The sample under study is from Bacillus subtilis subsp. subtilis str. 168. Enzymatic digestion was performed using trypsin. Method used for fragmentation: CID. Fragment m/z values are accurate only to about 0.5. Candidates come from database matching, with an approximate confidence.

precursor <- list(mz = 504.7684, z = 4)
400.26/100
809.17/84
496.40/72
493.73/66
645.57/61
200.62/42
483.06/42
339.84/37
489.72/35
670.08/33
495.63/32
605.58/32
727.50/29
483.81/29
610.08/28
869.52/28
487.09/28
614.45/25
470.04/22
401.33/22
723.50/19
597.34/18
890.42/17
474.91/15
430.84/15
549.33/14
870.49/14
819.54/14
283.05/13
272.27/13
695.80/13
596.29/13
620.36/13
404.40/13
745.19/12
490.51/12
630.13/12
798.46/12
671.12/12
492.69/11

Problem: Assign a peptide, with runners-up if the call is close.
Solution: (cam)-AVRETLAAKPDEYDPRK
Certainty: high

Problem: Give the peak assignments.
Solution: 400.26 [y3+], 339.84 [y5++], 610.08 [y10++], 645.57 [y11++], 430.84 [y11+++], 614.45 [b5+], 727.50 [b6+], 798.46 [b7+], 869.52 [b8+], 605.58 [b11++], 670.08 [b12++], 809.17 [b14++], 596.29 [b5-H2O+ or b11-H2O++], 597.34 [b5-NH3+ or y15+++], 401.33 [y3+ iso1], 870.49 [b8+ iso1]